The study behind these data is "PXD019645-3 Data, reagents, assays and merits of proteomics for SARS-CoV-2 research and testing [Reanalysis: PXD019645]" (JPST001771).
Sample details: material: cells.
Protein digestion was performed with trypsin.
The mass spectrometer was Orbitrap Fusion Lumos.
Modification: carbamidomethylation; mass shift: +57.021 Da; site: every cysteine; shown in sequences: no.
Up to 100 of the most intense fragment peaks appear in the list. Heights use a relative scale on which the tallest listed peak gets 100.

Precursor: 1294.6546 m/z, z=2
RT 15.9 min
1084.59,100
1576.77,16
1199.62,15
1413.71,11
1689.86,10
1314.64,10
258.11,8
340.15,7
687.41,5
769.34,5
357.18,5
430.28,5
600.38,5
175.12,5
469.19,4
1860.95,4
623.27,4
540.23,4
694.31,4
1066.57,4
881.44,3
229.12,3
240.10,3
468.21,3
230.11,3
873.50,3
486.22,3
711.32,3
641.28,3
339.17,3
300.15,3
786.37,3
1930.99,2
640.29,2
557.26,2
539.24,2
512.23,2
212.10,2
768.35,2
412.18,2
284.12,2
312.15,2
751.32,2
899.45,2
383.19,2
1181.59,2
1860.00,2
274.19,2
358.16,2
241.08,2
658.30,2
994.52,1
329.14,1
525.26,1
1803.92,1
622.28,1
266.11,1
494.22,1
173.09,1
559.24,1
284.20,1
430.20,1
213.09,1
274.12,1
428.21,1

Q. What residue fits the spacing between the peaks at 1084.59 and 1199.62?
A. Taking the difference yields 115.03, in agreement with aspartate (D), residue mass 115.03.

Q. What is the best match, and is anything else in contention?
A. QEVEATAGLLYVDDPNWSGIGVVR
Reliability: 0.99
Also possible: -

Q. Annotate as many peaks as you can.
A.
175.12,y1
274.19,y2
430.28,y4
600.38,y6
687.41,y7
873.50,y8
1084.59,y10
1199.62,y11
1314.64,y12
1413.71,y13
1576.77,y14
1689.86,y15
1930.99,y18
258.11,b2
357.18,b3
486.22,b4
557.26,b5
658.30,b6
786.37,b8
899.45,b9
1066.57,y10-H2O
1181.59,y11-H2O
240.10,b2-H2O
241.08,b2-NH3
339.17,b3-H2O
340.15,b3-NH3
468.21,b4-H2O
469.19,b4-NH3
539.24,b5-H2O
540.23,b5-NH3
640.29,b6-H2O
641.28,b6-NH3
711.32,b7-H2O
768.35,b8-H2O
769.34,b8-NH3
881.44,b9-H2O
994.52,b10-H2O
230.11,a2
173.09,internal AT
212.10,internal PN
213.09,internal DP
229.12,internal EV
284.20,internal GLL
300.15,internal VEA
358.16,internal EVE

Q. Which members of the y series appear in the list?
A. y1, y2, y4, y6, y7, y8, y10, y11, y12, y13, y14, y15 and y18.

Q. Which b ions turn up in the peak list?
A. b2, b3, b4, b5, b6, b8 and b9.

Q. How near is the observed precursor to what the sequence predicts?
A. Theory gives m/z 1294.6532; the error is then +1.1 ppm.

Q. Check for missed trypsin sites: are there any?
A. Zero.